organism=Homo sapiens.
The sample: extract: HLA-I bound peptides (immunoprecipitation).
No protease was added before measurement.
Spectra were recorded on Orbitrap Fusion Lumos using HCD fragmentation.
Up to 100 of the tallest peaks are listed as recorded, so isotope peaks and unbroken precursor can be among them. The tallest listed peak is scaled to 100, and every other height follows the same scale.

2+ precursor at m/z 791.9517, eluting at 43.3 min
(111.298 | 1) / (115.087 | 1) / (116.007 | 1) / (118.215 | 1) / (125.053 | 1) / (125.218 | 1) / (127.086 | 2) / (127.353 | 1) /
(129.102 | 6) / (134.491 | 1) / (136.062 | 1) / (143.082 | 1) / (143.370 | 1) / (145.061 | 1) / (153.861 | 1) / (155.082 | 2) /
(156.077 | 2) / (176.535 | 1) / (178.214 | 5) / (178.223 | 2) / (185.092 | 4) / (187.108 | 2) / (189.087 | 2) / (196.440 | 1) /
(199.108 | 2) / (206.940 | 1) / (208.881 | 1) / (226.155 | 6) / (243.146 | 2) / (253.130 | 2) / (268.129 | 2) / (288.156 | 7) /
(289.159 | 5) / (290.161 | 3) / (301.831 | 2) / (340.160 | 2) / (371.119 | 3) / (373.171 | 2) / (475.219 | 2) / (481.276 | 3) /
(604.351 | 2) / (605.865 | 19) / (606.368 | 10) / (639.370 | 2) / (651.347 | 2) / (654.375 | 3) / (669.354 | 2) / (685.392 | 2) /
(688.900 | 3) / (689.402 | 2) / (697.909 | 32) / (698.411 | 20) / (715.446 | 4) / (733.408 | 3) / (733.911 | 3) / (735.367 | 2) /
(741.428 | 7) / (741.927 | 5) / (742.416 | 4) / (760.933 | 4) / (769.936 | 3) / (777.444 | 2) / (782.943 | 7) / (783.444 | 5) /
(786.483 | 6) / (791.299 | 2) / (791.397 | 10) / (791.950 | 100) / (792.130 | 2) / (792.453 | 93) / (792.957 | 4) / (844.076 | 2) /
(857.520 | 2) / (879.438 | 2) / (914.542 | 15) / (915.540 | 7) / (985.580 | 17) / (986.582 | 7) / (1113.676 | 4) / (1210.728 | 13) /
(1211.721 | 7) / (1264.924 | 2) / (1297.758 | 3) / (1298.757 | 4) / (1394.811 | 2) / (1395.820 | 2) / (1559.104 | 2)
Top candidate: TSPSPKAGAATGRIVAV, secure
PTMs: none | Calculated mass: 1581.8839 Da | Precursor error: +3.2 ppm | Cleavages seen: 11 of 16 | From protein: ATP synthase F(1) complex subunit beta, mitochondrial (ATP5F1B, P06576) | Location: 50-66 | Stretches of unproven order: T11-A16
Ions assigned: [(115.09, "internal-AA-CO"), (143.08, "internal-AA"), (185.09, "internal-SP"), (189.09, "b2"), (226.16, "internal-PK"), (268.13, "b3-H2O"), (373.17, "b4"), (481.28, "internal-PSPKA"), (605.87, "y13²⁺"), (606.37, "y13²⁺+i"), (651.35, "b7-H2O"), (669.35, "b7"), (688.90, "y15-H2O²⁺"), (689.40, "y15-H2O²⁺+i"), (697.91, "y15²⁺"), (698.41, "y15²⁺+i"), (715.45, "y7"), (733.41, "b16²⁺"), (733.91, "b16²⁺+i"), (741.43, "y16²⁺"), (741.93, "y16²⁺+i"), (782.94, "p-H2O²⁺"), (783.44, "p-H2O²⁺+i"), (786.48, "y8"), (791.95, "p²⁺"), (792.45, "p²⁺+i"), (792.96, "p²⁺+2i"), (857.52, "y9"), (914.54, "y10"), (915.54, "y10+i"), (985.58, "y11"), (986.58, "y11+i"), (1113.68, "y12"), (1210.73, "y13"), (1211.72, "y13+i"), (1297.76, "y14"), (1298.76, "y14+i"), (1394.81, "y15"), (1395.82, "y15+i")]